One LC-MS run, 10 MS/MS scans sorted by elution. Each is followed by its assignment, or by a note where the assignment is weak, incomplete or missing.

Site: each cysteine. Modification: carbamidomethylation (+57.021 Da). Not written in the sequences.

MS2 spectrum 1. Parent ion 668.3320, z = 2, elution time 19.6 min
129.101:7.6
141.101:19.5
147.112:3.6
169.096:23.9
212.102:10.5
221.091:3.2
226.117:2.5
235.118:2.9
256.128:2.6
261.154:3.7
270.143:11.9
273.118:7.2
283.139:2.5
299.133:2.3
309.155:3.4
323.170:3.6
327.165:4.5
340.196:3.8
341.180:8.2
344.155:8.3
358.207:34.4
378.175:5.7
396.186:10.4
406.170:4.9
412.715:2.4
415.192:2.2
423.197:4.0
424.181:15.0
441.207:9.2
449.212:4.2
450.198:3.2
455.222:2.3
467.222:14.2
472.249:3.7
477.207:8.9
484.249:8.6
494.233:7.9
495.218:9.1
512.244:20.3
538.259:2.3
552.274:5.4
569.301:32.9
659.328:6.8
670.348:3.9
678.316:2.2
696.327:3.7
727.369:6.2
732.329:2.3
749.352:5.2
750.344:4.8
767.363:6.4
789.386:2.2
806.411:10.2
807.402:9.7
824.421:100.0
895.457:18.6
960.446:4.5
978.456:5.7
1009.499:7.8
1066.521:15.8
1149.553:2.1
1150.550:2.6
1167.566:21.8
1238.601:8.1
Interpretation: PATGNAPGTPNPNK
Match confidence: near certain, 99%
Calculated mass: 1334.6579 Da
Fragment ions:
m/z 129.10: y1-H2O
m/z 141.10: a2
m/z 147.11: y1
m/z 169.10: b2
m/z 212.10: int(PN)
m/z 226.12: int(APG)
m/z 256.13: int(PGT)
m/z 261.15: y2
m/z 270.14: b3
m/z 273.12: int(TGN)
m/z 283.14: int(NAP)
m/z 309.16: b4-H2O
m/z 327.17: b4
m/z 340.20: y3-H2O
m/z 341.18: y3-NH3
m/z 344.16: int(ATGN)
m/z 358.21: y3
m/z 412.72: y8(2+)
m/z 423.20: b5-H2O
m/z 424.18: b5-NH3
m/z 441.21: b5
m/z 455.22: y4-NH3
m/z 467.22: int(PGTPN)
m/z 472.25: y4
m/z 484.25: a6
m/z 494.23: b6-H2O
m/z 495.22: b6-NH3
m/z 512.24: b6
m/z 552.27: y5-NH3
m/z 569.30: y5
m/z 659.33: prec-H2O(2+)
m/z 670.35: y6
m/z 727.37: y7
m/z 749.35: b9-H2O
m/z 750.34: b9-NH3
m/z 767.36: b9
m/z 806.41: y8-H2O
m/z 807.40: y8-NH3
m/z 824.42: y8
m/z 895.46: y9
m/z 960.45: b11-H2O
m/z 978.46: b11
m/z 1009.50: y10
m/z 1066.52: y11
m/z 1149.55: y12-H2O
m/z 1150.55: y12-NH3
m/z 1167.57: y12
m/z 1238.60: y13

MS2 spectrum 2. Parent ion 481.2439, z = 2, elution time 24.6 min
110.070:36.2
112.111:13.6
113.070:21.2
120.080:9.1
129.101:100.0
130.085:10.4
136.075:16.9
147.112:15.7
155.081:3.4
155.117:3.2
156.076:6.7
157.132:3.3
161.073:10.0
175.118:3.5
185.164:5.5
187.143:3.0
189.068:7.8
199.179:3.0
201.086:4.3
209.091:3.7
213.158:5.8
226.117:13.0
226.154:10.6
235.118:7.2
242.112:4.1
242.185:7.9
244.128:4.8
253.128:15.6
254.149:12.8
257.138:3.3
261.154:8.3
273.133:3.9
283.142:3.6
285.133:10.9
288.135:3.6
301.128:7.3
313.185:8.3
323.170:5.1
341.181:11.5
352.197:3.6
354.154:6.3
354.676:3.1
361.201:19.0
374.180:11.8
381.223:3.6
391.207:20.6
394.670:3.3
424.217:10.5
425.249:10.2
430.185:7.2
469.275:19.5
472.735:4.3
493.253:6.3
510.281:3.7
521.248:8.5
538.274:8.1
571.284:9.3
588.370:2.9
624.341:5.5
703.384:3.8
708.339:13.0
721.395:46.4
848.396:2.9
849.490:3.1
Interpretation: [+26.0157]-INHFYNK
Match confidence: likely, 75%
Fragment ions:
m/z 110.07: Imm-H
m/z 112.11: a1
m/z 120.08: Imm-F
m/z 129.10: y1-H2O
m/z 130.09: y1-NH3
m/z 136.08: Imm-Y
m/z 147.11: y1
m/z 226.15: a2
m/z 244.13: y2-NH3
m/z 254.15: b2
m/z 261.15: y2
m/z 354.68: y5(2+)
m/z 374.18: b3-NH3
m/z 391.21: b3
m/z 424.22: y3
m/z 472.74: prec-NH3(2+)
m/z 510.28: a4
m/z 521.25: b4-NH3
m/z 538.27: b4
m/z 571.28: y4
m/z 708.34: y5

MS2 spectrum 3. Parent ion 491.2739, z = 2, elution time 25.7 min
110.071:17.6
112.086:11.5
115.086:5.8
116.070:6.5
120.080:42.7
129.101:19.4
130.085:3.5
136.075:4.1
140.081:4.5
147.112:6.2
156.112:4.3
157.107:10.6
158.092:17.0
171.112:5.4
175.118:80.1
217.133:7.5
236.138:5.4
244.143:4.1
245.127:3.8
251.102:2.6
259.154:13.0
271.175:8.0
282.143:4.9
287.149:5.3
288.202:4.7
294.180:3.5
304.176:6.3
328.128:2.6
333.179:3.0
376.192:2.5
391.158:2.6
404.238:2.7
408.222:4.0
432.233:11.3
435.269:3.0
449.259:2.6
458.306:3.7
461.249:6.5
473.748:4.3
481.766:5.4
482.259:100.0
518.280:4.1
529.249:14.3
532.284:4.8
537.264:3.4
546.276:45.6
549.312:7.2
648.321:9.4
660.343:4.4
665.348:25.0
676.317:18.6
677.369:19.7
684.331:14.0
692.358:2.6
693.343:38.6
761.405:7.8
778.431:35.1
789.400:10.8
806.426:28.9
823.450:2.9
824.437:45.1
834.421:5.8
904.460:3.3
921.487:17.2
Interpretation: RFQNFLR as its M+1 isotope
Match confidence: near certain, 99%
Calculated mass: 979.5352 Da
Fragment ions:
m/z 112.09: Imm-R-NH3
m/z 120.08: Imm-F
m/z 157.11: y1-H2O
m/z 158.09: y1-NH3
m/z 175.12: y1
m/z 271.18: y2-NH3
m/z 287.15: b2-NH3
m/z 288.20: y2
m/z 304.18: b2
m/z 404.24: a3
m/z 432.23: b3
m/z 435.27: y3
m/z 481.77: prec-H2O(2+)
m/z 482.26: prec-NH3(2+)
m/z 518.28: a4
m/z 529.25: b4-NH3
m/z 532.28: y4-NH3
m/z 546.28: b4
m/z 549.31: y4
m/z 660.34: y5-NH3
m/z 665.35: a5
m/z 676.32: b5-NH3
m/z 677.37: y5
m/z 693.34: b5
m/z 778.43: a6
m/z 789.40: b6-NH3
m/z 806.43: b6
m/z 824.44: y6

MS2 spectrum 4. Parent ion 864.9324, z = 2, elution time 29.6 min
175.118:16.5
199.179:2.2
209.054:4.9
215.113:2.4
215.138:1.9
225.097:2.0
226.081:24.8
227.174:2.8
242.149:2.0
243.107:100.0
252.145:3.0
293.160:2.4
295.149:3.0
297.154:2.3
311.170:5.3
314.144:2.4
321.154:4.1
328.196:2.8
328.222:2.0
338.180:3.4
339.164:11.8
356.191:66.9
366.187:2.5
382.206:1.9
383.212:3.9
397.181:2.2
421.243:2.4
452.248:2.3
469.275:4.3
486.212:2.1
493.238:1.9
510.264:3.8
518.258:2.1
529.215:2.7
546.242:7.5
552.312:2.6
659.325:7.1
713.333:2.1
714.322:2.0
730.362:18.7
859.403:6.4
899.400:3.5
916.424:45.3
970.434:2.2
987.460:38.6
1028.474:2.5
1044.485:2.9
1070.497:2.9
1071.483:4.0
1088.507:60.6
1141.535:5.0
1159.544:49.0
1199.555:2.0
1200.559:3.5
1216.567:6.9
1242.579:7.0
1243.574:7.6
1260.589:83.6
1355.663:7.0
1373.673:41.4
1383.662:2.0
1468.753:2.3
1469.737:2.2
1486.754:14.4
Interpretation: NQLLTATAGEAIM[+31.9898]AHR
Match confidence: very likely, 90%
Calculated mass: 1727.8625 Da
Fragment ions:
m/z 175.12: y1
m/z 199.18: int(LL-CO)
m/z 215.11: a2
m/z 215.14: int(LT)
m/z 225.10: b2-H2O
m/z 226.08: b2-NH3
m/z 227.17: int(LL)
m/z 242.15: int(QL)
m/z 243.11: b2
m/z 295.15: y2-NH3
m/z 328.20: a3
m/z 328.22: int(LLT)
m/z 338.18: b3-H2O
m/z 339.16: b3-NH3
m/z 356.19: b3
m/z 366.19: y3-NH3
m/z 383.21: y3
m/z 452.25: b4-NH3
m/z 469.28: b4
m/z 529.22: y4-NH3
m/z 546.24: y4
m/z 552.31: b5-H2O
m/z 659.33: y5
m/z 713.33: y6-NH3
m/z 730.36: y6
m/z 859.40: y7
m/z 899.40: y8-NH3
m/z 916.42: y8
m/z 970.43: y9-NH3
m/z 987.46: y9
m/z 1070.50: y10-H2O
m/z 1071.48: y10-NH3
m/z 1088.51: y10
m/z 1141.54: y11-H2O
m/z 1159.54: y11
m/z 1242.58: y12-H2O
m/z 1243.57: y12-NH3
m/z 1260.59: y12
m/z 1355.66: y13-H2O
m/z 1373.67: y13
m/z 1468.75: y14-H2O
m/z 1469.74: y14-NH3
m/z 1486.75: y14

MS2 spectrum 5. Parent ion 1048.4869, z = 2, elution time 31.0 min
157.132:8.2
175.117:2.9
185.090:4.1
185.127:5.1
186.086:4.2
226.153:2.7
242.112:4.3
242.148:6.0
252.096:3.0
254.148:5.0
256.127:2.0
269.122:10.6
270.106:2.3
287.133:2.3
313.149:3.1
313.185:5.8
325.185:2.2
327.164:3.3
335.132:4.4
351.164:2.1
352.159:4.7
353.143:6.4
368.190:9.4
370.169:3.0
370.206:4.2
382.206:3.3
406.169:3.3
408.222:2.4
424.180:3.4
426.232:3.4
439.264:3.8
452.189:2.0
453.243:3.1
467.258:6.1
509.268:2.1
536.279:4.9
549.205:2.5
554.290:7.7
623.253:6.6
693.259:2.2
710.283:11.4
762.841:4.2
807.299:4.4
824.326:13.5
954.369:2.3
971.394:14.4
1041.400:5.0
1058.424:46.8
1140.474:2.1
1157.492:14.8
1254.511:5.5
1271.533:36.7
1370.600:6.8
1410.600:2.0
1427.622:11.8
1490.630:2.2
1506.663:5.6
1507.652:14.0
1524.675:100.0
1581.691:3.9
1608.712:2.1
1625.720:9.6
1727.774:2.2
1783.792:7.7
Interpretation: ALQGTTPGVNVSFNSGNM[+31.9898]NR
Match confidence: very likely, 90%
Calculated mass: 2094.9753 Da
Fragment ions:
m/z 157.13: a2
m/z 175.12: y1
m/z 185.13: b2
m/z 186.09: int(QG)
m/z 242.15: int(LQ)
m/z 254.15: int(PGV)
m/z 256.13: int(TPG)
m/z 269.12: int(QGT-H2O)
m/z 287.13: int(QGT)
m/z 313.19: b3
m/z 368.19: int(PGVN)
m/z 370.21: b4
m/z 406.17: int(FNSG)
m/z 452.19: y3
m/z 453.24: b5-H2O
m/z 467.26: int(PGVNV)
m/z 549.21: y4-NH3
m/z 554.29: b6-H2O
m/z 623.25: y5
m/z 693.26: y6-NH3
m/z 710.28: y6
m/z 762.84: y14(2+)
m/z 807.30: y7-NH3
m/z 824.33: y7
m/z 954.37: y8-NH3
m/z 971.39: y8
m/z 1041.40: y9-NH3
m/z 1058.42: y9
m/z 1140.47: y10-NH3
m/z 1157.49: y10
m/z 1254.51: y11-NH3
m/z 1271.53: y11
m/z 1370.60: y12
m/z 1410.60: y13-NH3
m/z 1427.62: y13
m/z 1506.66: y14-H2O
m/z 1507.65: y14-NH3
m/z 1524.68: y14
m/z 1625.72: y15
m/z 1783.79: y17

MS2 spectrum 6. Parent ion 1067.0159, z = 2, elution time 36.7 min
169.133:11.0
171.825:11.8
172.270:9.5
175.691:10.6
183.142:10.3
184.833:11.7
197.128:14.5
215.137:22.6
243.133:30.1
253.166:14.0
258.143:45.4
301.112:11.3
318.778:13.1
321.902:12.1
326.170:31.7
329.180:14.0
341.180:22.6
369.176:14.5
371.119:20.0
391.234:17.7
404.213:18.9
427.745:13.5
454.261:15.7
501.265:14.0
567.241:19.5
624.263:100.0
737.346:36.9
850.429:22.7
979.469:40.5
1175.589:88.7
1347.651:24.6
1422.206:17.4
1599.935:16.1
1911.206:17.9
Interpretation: IETGVANTGDPVEIIGM[+31.9898]GAEK
Match confidence: toss-up, 40%
Fragment ions:
m/z 169.13: int(PV-CO)
m/z 197.13: int(PV)
m/z 215.14: a2
m/z 243.13: b2
m/z 258.14: y2-H2O
m/z 326.17: b3-H2O
m/z 329.18: y3-H2O
m/z 369.18: int(GDPV)
m/z 404.21: y4
m/z 567.24: y5
m/z 624.26: y6
m/z 737.35: y7
m/z 850.43: y8
m/z 979.47: y9
m/z 1175.59: y11
m/z 1347.65: y13

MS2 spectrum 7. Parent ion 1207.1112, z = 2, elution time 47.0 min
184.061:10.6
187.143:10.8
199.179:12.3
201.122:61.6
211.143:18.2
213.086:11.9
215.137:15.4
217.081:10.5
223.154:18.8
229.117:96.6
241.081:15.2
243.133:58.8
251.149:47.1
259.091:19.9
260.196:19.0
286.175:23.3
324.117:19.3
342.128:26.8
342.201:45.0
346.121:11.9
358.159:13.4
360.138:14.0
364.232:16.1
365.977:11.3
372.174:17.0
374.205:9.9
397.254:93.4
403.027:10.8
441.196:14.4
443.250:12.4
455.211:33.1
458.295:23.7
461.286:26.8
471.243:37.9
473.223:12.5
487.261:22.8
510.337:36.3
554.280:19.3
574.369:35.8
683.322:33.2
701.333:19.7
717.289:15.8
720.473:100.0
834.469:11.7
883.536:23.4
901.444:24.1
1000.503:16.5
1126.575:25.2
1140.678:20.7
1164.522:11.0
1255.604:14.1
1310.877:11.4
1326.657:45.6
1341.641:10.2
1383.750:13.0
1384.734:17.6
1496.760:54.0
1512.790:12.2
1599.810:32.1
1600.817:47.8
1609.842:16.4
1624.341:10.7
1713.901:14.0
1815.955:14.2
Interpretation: DLLEETISEE[+14.0157]DLEYPIIHLK
Match confidence: toss-up, 40%
Alternative assignments: DLLEETISEEDLE[+14.0157]YPIIHLK, toss-up, 40%
Fragment ions for the first candidate:
m/z 201.12: a2
m/z 229.12: b2
m/z 260.20: y2
m/z 342.13: int(EET-H2O)
m/z 342.20: b3
m/z 358.16: int(DLE)
m/z 360.14: int(EET)
m/z 364.23: int(IIH)
m/z 372.17: int(LEE)
m/z 374.21: int(YPI)
m/z 397.25: y3
m/z 443.25: a4
m/z 461.29: int(PIIH)
m/z 471.24: b4
m/z 473.22: int(LEET)
m/z 510.34: y4
m/z 574.37: int(PIIHL)
m/z 683.32: b6-H2O
m/z 701.33: b6
m/z 720.47: y6
m/z 883.54: y7
m/z 901.44: b8
m/z 1383.75: y11
m/z 1512.79: y12
m/z 1599.81: y13
m/z 1600.82: y13+i

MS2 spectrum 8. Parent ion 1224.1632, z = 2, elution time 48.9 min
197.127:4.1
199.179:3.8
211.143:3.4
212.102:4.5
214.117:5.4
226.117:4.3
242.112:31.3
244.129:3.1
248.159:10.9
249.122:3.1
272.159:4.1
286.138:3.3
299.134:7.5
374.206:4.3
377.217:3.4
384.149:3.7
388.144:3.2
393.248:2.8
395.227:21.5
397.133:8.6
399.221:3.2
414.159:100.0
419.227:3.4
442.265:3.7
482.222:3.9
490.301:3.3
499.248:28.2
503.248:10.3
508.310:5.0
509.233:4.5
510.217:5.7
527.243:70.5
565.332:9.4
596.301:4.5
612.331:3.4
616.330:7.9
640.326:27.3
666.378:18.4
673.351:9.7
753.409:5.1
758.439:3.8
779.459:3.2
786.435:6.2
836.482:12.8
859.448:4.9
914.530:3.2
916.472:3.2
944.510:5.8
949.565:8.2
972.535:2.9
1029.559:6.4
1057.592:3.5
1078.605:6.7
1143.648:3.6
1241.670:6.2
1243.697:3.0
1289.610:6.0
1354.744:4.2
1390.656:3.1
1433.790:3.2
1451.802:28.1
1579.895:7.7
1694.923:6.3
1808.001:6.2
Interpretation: [+26.0157]-SQGDIILDKPLYELGITGIFTK
Match confidence: very likely, 90%
Calculated mass: 2446.3359 Da
Fragment ions:
m/z 211.14: int(PL)
m/z 214.12: a2
m/z 242.11: b2
m/z 244.13: int(DK)
m/z 248.16: y2
m/z 249.12: int(FT)
m/z 272.16: int(GIT)
m/z 286.14: int(GDI)
m/z 299.13: b3
m/z 374.21: int(PLY)
m/z 377.22: y3-H2O
m/z 395.23: y3
m/z 397.13: b4-NH3
m/z 399.22: int(GDII)
m/z 414.16: b4
m/z 419.23: int(TGIF)
m/z 490.30: y4-H2O
m/z 499.25: a5
m/z 503.25: int(PLYE)
m/z 508.31: y4
m/z 509.23: b5-H2O
m/z 510.22: b5-NH3
m/z 527.24: b5
m/z 565.33: y5
m/z 612.33: y11-H2O(2+)
m/z 616.33: int(PLYEL)
m/z 640.33: b6
m/z 666.38: y6
m/z 673.35: int(PLYELG)
m/z 753.41: b7
m/z 779.46: y7
m/z 836.48: y8
m/z 949.57: y9
m/z 1078.61: y10
m/z 1241.67: y11
m/z 1354.74: y12
m/z 1433.79: y13-H2O
m/z 1451.80: y13
m/z 1579.90: y14
m/z 1694.92: y15
m/z 1808.00: y16

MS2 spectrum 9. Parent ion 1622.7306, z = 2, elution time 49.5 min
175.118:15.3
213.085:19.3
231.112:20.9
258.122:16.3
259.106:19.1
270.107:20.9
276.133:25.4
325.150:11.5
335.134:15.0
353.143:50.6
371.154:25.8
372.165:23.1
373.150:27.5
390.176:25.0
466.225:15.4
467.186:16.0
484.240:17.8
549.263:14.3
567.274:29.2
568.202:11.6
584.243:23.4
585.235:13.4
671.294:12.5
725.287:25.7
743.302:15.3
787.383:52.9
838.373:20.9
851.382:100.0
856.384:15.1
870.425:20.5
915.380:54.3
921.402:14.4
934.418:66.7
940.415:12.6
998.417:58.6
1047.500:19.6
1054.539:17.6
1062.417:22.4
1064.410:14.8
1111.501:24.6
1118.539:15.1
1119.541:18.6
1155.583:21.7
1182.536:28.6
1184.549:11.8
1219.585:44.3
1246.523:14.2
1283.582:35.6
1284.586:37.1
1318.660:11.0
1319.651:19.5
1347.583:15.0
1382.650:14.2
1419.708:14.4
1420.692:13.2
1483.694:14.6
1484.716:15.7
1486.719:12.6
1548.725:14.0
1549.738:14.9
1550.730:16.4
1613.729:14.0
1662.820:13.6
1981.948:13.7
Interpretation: QFNPDGTLTYGNFLETVTAIM[+31.9898]PMYWM[+15.9949]R
Match confidence: long shot, 15%
Alternative assignments: QFNPDGTLTYGNFLETVTAIMPM[+31.9898]YWM[+15.9949]R, long shot, 15%; QFNPDGTLTYGNFLETVTAIM[+31.9898]PMYW[+15.9949]MR, long shot, 10%
Fragment ions for the first candidate:
m/z 175.12: y1
m/z 258.12: b2-H2O
m/z 259.11: b2-NH3
m/z 270.11: int(PDG)
m/z 276.13: b2
m/z 335.13: int(YGN)
m/z 371.15: int(PDGT)
m/z 372.17: b3-H2O
m/z 373.15: b3-NH3
m/z 390.18: b3
m/z 484.24: int(PDGTL)
m/z 584.24: b5-H2O
m/z 671.29: y4
m/z 743.30: b7-NH3
m/z 856.38: b8-NH3
m/z 998.42: y7-CH4SO
m/z 1062.42: y7
m/z 1111.50: y8-CH4SO
m/z 1182.54: y9-CH4SO
m/z 1283.58: y10-CH4SO
m/z 1284.59: y21-H2O(2+)
m/z 1347.58: y10
m/z 1382.65: y11-CH4SO
m/z 1483.69: y12-CH4SO
m/z 1550.73: b14-H2O
m/z 1613.73: prec-H2O(2+)

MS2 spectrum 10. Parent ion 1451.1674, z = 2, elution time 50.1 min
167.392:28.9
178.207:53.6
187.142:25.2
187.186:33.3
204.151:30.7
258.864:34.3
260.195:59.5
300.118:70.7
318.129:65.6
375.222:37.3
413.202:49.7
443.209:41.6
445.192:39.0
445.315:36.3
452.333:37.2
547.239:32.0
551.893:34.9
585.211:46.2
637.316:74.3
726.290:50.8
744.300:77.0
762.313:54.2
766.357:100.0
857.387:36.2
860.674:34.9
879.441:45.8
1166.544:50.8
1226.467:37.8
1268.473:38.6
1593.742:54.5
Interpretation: SETLTDDLVFADALEN[+0.9840]GTEIEFDDIK
Match confidence: very likely, 85%
Alternative assignments: SETLTDDLVFADALENGTEIEFDDIK as its M+1 isotope, long shot, 5%
Calculated mass: 2900.3339 Da
Fragment ions for the first candidate:
m/z 260.20: y2
m/z 300.12: b3-H2O
m/z 318.13: b3
m/z 375.22: y3
m/z 413.20: b4-H2O
m/z 443.21: int(DDLV)
m/z 445.19: int(LTDD)
m/z 637.32: y5
m/z 744.30: b7-H2O
m/z 762.31: b7
m/z 766.36: y6
m/z 857.39: b8-H2O
m/z 879.44: y7
m/z 1166.54: y10

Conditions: Sampled organism(s): Flavobacterium johnsoniae UW101. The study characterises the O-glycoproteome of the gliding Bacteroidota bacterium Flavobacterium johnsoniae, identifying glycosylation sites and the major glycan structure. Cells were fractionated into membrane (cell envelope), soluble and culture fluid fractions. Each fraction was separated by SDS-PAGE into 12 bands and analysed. The digestion used trypsin. Acquisition was done on Orbitrap Fusion Lumos.